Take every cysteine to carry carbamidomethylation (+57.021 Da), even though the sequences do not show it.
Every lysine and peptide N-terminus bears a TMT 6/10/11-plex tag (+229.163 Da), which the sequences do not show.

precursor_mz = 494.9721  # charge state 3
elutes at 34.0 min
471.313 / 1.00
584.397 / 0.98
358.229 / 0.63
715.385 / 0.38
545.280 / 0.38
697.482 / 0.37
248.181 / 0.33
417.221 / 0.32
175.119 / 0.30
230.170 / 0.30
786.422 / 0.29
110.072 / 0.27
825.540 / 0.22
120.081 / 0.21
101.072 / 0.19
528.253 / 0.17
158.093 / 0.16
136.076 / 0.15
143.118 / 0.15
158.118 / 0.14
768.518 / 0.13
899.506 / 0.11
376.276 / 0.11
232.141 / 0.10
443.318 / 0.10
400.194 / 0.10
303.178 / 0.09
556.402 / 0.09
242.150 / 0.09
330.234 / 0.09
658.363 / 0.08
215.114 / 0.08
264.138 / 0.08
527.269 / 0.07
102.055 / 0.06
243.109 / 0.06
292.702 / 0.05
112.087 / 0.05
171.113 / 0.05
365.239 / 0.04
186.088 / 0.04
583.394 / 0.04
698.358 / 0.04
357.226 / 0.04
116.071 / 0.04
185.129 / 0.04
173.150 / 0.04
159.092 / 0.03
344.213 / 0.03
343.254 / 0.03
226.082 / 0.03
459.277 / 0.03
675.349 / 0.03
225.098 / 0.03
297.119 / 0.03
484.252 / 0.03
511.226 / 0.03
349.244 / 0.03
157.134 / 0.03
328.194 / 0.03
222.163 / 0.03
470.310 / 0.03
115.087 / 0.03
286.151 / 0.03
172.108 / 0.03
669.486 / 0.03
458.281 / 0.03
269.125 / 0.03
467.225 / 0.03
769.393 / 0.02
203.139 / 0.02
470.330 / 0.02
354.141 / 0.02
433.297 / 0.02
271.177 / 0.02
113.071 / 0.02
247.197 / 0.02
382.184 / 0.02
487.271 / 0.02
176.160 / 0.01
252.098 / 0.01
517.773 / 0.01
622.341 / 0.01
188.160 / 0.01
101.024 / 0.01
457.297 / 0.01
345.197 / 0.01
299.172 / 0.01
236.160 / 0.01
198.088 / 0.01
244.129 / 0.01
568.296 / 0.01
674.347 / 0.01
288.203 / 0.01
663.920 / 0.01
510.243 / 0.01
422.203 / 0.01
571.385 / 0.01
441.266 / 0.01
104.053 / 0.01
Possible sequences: {"QLLLQLQNQR": 0.40, "QLLLQLNQQR": 0.35}
The peaks leave doubt about the order of one residue pair.
Precursor neutral mass: 1481.894 Da
Annotated peaks, assuming the first:
175.119: y1+
303.178: y2+
417.221: y3+
545.280: y4+
658.363: y5+
786.422: y6+
899.506: y7+
358.229: b1+
471.313: b2+
584.397: b3+
697.482: b4+
825.540: b5+
158.093: y1-NH3+
286.151: y2-NH3+
400.194: y3-NH3+
527.269: y4-H2O+
528.253: y4-NH3+
769.393: y6-NH3+
330.234: a1+
443.318: a2+
556.402: a3+
669.486: a4+
215.114: int QN-CO
242.150: int LQ
243.109: int QN
484.252: int QLQN
101.072: imm Q
112.087: imm R-NH3
230.170: intact tag

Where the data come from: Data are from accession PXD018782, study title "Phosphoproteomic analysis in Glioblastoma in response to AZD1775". The analysed material came from Homo sapiens. The digesting enzyme was trypsin. Peptide fragmentation: HCD.